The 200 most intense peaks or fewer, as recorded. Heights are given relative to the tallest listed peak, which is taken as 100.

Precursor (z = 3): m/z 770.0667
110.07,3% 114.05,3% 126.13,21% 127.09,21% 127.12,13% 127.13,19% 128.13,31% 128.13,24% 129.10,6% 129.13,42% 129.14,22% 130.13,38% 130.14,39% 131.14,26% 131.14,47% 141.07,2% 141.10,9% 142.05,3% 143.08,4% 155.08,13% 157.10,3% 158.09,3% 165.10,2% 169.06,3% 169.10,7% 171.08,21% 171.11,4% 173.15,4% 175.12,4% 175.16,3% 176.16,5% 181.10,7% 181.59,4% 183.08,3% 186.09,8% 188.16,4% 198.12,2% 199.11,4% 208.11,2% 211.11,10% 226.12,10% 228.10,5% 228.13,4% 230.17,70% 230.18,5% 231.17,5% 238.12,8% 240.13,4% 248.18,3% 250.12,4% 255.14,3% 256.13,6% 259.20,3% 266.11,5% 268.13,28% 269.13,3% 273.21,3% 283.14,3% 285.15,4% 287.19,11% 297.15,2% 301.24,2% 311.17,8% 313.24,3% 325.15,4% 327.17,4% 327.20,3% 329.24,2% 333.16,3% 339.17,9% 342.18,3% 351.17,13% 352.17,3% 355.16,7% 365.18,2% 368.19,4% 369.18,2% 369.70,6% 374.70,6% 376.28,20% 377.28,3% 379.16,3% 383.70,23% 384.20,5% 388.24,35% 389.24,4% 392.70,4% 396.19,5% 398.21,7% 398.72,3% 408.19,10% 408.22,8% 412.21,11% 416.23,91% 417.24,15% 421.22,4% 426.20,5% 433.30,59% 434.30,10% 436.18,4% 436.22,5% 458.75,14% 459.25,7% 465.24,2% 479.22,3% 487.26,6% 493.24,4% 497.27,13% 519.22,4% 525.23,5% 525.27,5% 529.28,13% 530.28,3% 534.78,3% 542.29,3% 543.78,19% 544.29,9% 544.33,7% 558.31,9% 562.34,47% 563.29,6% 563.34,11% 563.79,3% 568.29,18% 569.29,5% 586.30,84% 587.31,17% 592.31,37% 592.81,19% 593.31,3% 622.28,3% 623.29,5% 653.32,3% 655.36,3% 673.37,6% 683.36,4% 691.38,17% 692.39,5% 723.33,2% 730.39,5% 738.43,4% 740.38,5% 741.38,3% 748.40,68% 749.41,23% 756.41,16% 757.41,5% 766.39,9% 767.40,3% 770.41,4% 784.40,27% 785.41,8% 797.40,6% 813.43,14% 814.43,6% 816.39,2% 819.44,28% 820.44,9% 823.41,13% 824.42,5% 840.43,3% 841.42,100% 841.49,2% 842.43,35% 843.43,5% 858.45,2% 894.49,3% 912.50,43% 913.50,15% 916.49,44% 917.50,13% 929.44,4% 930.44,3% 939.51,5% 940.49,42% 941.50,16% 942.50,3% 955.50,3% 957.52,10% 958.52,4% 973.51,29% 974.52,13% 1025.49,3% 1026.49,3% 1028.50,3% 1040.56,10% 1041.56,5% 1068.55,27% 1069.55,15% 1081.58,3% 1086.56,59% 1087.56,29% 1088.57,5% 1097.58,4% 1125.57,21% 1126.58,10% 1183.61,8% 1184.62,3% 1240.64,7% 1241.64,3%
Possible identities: {"[TMT6plex]-GEP[Oxidation]GPTGVQGPP[Oxidation]GPAGEEGK[TMT6plex]": "90%"}
Modifications: a TMT 6/10/11-plex tag on the N-terminus, oxidation on P3, oxidation on P12 and a TMT 6/10/11-plex tag on K20
Monoisotopic mass: 2307.1748 Da
Error: +1.5 ppm
Matched intensity: 86%
Backbone bonds with an ion: 19 of 19
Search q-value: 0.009
Observed mass: 2307.178 Da
Residues the ladder does not order: none
Peak identities:
reporter: 126.13
internal-GP-CO: 127.09
reporter: 127.12
reporter: 127.13
reporter: 128.13
reporter: 128.13
internal-GV-CO: 129.10
reporter: 129.13
reporter: 129.14
reporter: 130.13
reporter: 130.14
reporter: 131.14
reporter: 131.14
internal-PA-CO: 141.10
internal-P[Oxidation]G-CO: 143.08
internal-GP: 155.08
internal-GV: 157.10
internal-QG-CO: 158.09
internal-PA: 169.10
internal-P[Oxidation]G: 171.08
internal-PT-CO: 171.11
internal-PT-H2O: 181.10
internal-QG: 186.09
internal-PT: 199.11
internal-PP[Oxidation]: 211.11
internal-GPA: 226.12
internal-VQ: 228.13
whole tag: 230.17
whole tag isotope: 231.17
internal-GPT-H2O: 238.12
internal-GPT: 256.13
a1: 259.20
internal-P[Oxidation]GP: 268.13
internal-P[Oxidation]GP isotope: 269.13
internal-QGP: 283.14
internal-GVQ: 285.15
b1: 287.19
internal-GPP[Oxidation]G: 325.15
internal-P[Oxidation]GPA: 339.17
internal-PAGE: 355.16
internal-PP[Oxidation]GP: 365.18
internal-P[Oxidation]GPT: 369.18
y1: 376.28
y1 isotope: 377.28
a2: 388.24
a2 isotope: 389.24
internal-QGPP[Oxidation]: 396.19
b2: 416.23
b2 isotope: 417.24
internal-P[Oxidation]GPTG: 426.20
y2: 433.30
y2 isotope: 434.30
internal-PP[Oxidation]GPA: 436.22
y7 2+: 458.75
y7 2+ isotope: 459.25
y8 2+: 487.26
internal-PP[Oxidation]GPAG: 493.24
internal-P[Oxidation]GPAGE: 525.23
internal-P[Oxidation]GPTGV: 525.27
b3: 529.28
b3 isotope: 530.28
y9-H2O 2+: 534.78
y9 2+: 543.78
y9 2+ isotope: 544.29
y3-H2O: 544.33
a4: 558.31
y3: 562.34
y3 isotope: 563.34
b4-H2O: 568.29
b4-H2O isotope: 569.29
b4: 586.30
b4 isotope: 587.31
y10 2+: 592.31
y10 2+ isotope: 592.81
y10 2+ 2nd isotope: 593.31
a5: 655.36
y4-H2O: 673.37
b5: 683.36
y4: 691.38
y4 isotope: 692.39
y5-H2O: 730.39
y5: 748.40
y5 isotope: 749.41
a6: 756.41
a6 isotope: 757.41
b6-H2O: 766.39
b6-H2O isotope: 767.40
b6: 784.40
b6 isotope: 785.41
a7: 813.43
a7 isotope: 814.43
y6: 819.44
y6 isotope: 820.44
b7-H2O: 823.41
b7-H2O isotope: 824.42
b7: 841.42
b7 isotope: 842.43
b7 2nd isotope: 843.43
a8: 912.50
a8 isotope: 913.50
y7: 916.49
y7 isotope: 917.50
b8: 940.49
b8 isotope: 941.50
b8 2nd isotope: 942.50
y8-H2O: 955.50
y8: 973.51
y8 isotope: 974.52
a9: 1040.56
a9 isotope: 1041.56
b9: 1068.55
b9 isotope: 1069.55
y9: 1086.56
y9 isotope: 1087.56
y9 2nd isotope: 1088.57
a10: 1097.58
b10: 1125.57
b10 isotope: 1126.58
y10: 1183.61
y10 isotope: 1184.62
y11: 1240.64
y11 isotope: 1241.64

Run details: The sample material stems from Sus scrofa domesticus. Digestion protease: trypsin. The peptide ions were fragmented by HCD; the mass spectrometer was Orbitrap Fusion Lumos.